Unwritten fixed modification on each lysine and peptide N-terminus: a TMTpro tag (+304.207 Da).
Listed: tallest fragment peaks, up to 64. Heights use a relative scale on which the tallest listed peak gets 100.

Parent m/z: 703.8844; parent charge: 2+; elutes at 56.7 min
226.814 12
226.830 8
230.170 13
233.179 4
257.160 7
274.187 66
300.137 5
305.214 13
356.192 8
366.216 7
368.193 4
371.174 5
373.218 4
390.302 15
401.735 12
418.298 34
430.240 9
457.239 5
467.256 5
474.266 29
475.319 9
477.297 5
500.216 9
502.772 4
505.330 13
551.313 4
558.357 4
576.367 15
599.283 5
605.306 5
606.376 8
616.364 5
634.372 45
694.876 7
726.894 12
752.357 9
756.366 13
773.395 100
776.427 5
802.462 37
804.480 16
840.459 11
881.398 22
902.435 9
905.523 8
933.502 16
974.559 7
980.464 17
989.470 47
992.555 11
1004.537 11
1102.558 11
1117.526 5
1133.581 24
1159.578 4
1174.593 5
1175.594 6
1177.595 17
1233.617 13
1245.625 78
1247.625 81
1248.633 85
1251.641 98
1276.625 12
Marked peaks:
mz,ion
274.19,y2
474.27,y4
605.31,y5
773.40,y7
902.44,y8
989.47,y9
418.30,b1
505.33,b2
634.37,b3
802.46,b5
933.50,b6
1004.54,b7
1133.58,b8
257.16,y2-NH3
457.24,y4-NH3
756.37,y7-NH3
616.36,b3-H2O
390.30,a1
606.38,a3
694.88,parent-H2O^2
300.14,PAM internal
371.17,PAMA internal
500.22,PAMAE internal
599.28,PAMAEV internal
305.21,cleaved tag
What it could be:
#1 LSEPAMAEVR, probability 99%
Modified residues: only the fixed ones
Monoisotopic mass: 1405.7560 Da
Mass error: -1.2 ppm
Backbone bonds with an ion: 7 of 9
Protein: Putative oligopeptide transport system ATP-binding protein (appD, Q6ML33)
Organism: Bdellovibrio bacteriovorus
Measured neutral mass: 1405.754 Da

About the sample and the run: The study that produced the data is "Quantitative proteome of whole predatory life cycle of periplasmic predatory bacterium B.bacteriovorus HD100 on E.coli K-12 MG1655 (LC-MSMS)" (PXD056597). Sample origin: Bdellovibrio bacteriovorus HD100. Sample conditions: strain: HD100 and K-12 MG1655; material: cell pellet; genotype: wild type; medium: Ca/HEPES buffer. Proteolysis: trypsin. Spectra from Orbitrap Fusion Lumos.